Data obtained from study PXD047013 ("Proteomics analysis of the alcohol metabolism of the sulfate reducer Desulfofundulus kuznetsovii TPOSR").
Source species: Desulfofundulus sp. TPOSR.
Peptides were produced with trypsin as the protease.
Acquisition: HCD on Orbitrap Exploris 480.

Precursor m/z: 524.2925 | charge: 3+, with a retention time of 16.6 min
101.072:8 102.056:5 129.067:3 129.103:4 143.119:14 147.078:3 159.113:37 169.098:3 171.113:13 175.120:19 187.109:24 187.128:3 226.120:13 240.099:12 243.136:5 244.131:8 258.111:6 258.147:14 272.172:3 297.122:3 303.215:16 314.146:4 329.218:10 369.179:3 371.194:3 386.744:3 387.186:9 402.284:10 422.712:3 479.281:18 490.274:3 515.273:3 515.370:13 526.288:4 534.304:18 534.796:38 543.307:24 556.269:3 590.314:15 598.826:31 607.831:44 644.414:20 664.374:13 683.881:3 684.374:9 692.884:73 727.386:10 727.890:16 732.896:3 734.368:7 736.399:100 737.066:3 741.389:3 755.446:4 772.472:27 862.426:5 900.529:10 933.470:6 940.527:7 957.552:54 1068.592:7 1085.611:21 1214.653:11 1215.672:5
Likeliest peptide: VSGLEQGQQELVKR
Probability correct: 99%
Formula: C66H115N21O23; Theoretical neutral mass: 1569.8475 Da; Mass error: +5.2 ppm; Backbone bonds with an ion: 13 of 13; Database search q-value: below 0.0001; Source protein: Chromosome partition protein Smc (SAMN02745219_02459, A0A1M6IZG0); Residues: 118-131; Measured neutral mass: 1569.856 Da; Residues the ladder does not order: none
Ions assigned:
101.072 Imm-Q
102.056 Imm-E
143.119 internal GL-CO
159.113 a2
169.098 b2-H2O
171.113 internal GL
175.120 y1
187.109 b2
226.120 b3-H2O
240.099 internal EQ-H2O
243.136 internal LE
244.131 b3
258.111 internal EQ
258.147 internal SGL
303.215 y2
314.146 internal QGQ
371.194 internal LEQ
386.744 y6²⁺
387.186 internal SGLE
402.284 y3
479.281 y8²⁺
515.370 y4
534.304 y9-H2O²⁺
534.796 y9-NH3²⁺
543.307 y9²⁺
598.826 y10-H2O²⁺
607.831 y10²⁺
644.414 y5
664.374 y11²⁺
683.881 y12-H2O²⁺
684.374 y12-NH3²⁺
692.884 y12²⁺
727.890 y13-NH3²⁺
736.399 y13²⁺
755.446 y6-NH3
772.472 y6
900.529 y7
940.527 y8-NH3
957.552 y8
1068.592 y9-NH3
1085.611 y9
1214.653 y10